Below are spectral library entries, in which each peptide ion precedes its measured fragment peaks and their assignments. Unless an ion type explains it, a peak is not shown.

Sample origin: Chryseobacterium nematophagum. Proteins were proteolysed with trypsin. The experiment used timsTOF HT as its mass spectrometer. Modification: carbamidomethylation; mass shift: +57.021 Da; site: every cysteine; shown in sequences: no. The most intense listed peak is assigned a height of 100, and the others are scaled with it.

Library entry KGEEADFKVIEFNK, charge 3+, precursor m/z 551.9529
(261.16,17) "y2"
(512.79,9) "y8²⁺"
(515.25,10) "b5"
(537.26,52) "y4"
(546.28,23) "parent-NH3³⁺"
(613.25,16) "b6-NH3"
(630.27,76) "b6"
(650.35,81) "y5"
(749.35,13) "a7"
(749.42,49) "y6"
(759.33,24) "b7-H2O"
(763.38,21) "y13²⁺"
(763.88,22) "y13²⁺ 13C"
(777.34,41) "b7"
(905.43,27) "b8"
(1653.84,100) "parent"
How sure: 99%

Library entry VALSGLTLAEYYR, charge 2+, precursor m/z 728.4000
(258.15,2) "int(LSG)"
(284.20,4) "b3"
(321.15,3) "y2-NH3"
(329.18,7) "int(ALSG)"
(353.21,3) "b4-H2O"
(371.23,6) "b4"
(410.24,7) "b5-H2O"
(428.25,7) "b5"
(501.25,13) "y3"
(513.34,4) "a6"
(523.33,2) "b6-H2O"
(534.28,3) "y9-H2O²⁺"
(541.34,6) "b6"
(624.38,5) "b7-H2O"
(630.29,27) "y4"
(642.38,6) "b7"
(701.32,58) "y5"
(814.41,58) "y6"
(897.45,3) "y7-H2O"
(915.46,100) "y7"
(1028.55,23) "y8"
(1085.56,62) "y9"
(1154.59,6) "y10-H2O"
(1172.59,94) "y10"
(1267.67,8) "y11-H2O"
(1285.67,7) "y11"
(1356.73,2) "y12"
How sure: 99%